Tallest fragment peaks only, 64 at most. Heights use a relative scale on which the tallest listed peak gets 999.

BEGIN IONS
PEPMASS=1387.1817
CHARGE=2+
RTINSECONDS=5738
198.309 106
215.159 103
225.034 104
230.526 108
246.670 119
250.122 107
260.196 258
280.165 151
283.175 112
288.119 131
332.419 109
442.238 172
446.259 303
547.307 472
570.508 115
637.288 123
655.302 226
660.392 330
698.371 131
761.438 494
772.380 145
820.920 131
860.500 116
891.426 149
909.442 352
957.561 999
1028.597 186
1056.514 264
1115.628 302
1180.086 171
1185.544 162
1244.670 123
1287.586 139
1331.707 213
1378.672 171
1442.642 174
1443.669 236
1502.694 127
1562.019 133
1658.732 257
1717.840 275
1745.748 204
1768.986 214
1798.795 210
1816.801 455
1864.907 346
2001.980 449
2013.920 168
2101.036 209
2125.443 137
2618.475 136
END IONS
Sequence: GAGETTGVVHFEQESESAPVTLTGEIK
Estimated probability: 99%
Theoretical neutral mass: 2772.3454 Da | Matched intensity: 72% | Backbone bonds with an ion: 16 of 26 | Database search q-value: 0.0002 | Taxon: Sparus aurata | Observed mass: 2772.349 Da
Explained peaks: 260.196 -> y2, 446.259 -> y4, 547.307 -> y5, 660.392 -> y6, 761.438 -> y7, 860.500 -> y8, 957.561 -> y9, 1028.597 -> y10, 1115.628 -> y11, 1244.670 -> y12, 1331.707 -> y13, 1717.840 -> y16, 1864.907 -> y17, 2001.980 -> y18, 2101.036 -> y19, 772.380 -> b9, 909.442 -> b10, 1056.514 -> b11, 1185.544 -> b12, 1442.642 -> b14, 1658.732 -> b16, 1745.748 -> b17, 1816.801 -> b18, 655.302 -> b8-H2O, 891.426 -> b10-H2O, 1798.795 -> b18-H2O, 1378.672 -> prec-NH3++, 288.119 -> internal GET

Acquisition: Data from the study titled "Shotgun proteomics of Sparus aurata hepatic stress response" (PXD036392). The material is from Sparus aurata. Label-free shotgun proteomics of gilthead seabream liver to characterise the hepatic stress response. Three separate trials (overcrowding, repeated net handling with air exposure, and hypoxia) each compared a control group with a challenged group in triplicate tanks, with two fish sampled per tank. Protein cleavage by trypsin. Spectra from Q Exactive.